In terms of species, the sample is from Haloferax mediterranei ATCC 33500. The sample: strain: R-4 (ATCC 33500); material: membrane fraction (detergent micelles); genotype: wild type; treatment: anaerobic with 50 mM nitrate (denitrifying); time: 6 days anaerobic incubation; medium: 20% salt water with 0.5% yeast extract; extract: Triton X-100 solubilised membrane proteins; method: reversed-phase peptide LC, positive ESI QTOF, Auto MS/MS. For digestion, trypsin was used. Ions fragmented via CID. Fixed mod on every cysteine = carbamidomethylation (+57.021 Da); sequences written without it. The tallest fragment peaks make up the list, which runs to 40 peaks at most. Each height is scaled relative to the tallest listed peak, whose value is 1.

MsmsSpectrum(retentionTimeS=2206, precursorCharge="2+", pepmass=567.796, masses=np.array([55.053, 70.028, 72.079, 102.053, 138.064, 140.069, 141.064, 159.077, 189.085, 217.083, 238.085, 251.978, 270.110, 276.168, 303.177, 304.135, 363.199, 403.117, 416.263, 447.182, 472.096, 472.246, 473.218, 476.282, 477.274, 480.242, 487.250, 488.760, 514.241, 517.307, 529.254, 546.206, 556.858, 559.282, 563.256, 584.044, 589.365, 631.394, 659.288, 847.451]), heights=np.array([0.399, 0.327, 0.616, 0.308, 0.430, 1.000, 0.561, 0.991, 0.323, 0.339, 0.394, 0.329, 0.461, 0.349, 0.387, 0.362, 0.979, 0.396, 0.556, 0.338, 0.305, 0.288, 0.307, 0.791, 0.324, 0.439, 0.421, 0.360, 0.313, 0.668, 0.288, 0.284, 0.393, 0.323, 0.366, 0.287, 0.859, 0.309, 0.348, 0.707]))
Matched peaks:
| m/z | ion |
|---|---|
| 159.077 | b(2) |
| 363.199 | y(3) |
| 589.365 | y(5) |
| 476.282 | y(4) |
| 847.451 | y(7) |
| 141.064 | b(2)-H2O |
| 270.110 | b(3)-H2O |
| 480.242 | y(8)-NH3^2 |
| 276.168 | y(2) |
| 659.288 | b(6) |
| 217.083 | internal SE |
| 546.206 | b(5) |
Hits: {"ASEEEILSTR": "good"}
Mods: none; Backbone bonds with an ion: 6 of 9; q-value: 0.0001; Protein's organism: Haloferax mediterranei; Observed mass: 1133.577 Da